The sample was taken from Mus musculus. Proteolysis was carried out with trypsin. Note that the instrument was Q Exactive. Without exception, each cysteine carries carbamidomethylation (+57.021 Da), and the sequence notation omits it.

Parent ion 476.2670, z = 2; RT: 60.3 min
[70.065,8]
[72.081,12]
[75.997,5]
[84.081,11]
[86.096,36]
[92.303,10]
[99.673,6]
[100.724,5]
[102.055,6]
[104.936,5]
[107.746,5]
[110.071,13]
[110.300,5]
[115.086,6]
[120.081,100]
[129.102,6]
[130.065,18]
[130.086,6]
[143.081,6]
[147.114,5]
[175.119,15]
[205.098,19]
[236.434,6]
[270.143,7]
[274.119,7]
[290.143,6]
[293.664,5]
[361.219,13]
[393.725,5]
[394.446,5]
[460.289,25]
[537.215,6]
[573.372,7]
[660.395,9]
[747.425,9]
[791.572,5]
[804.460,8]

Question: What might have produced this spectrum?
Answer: FGSSLVSVR [confident, 99%]

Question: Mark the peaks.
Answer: 120.08 = Imm-F, 86.10 = Imm-L/I, 460.29 = y4, 205.10 = b2, 175.12 = y1, 361.22 = y3, 72.08 = Imm-V, 747.43 = y7, 660.40 = y6, 804.46 = y8, 274.12 = b3-H2O, 573.37 = y5, 393.73 = y8-H2O^2+

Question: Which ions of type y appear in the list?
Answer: y1, y3, y4, y5, y6, y7 and y8.

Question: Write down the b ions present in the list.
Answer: b2.

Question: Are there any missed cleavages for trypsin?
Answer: It has none.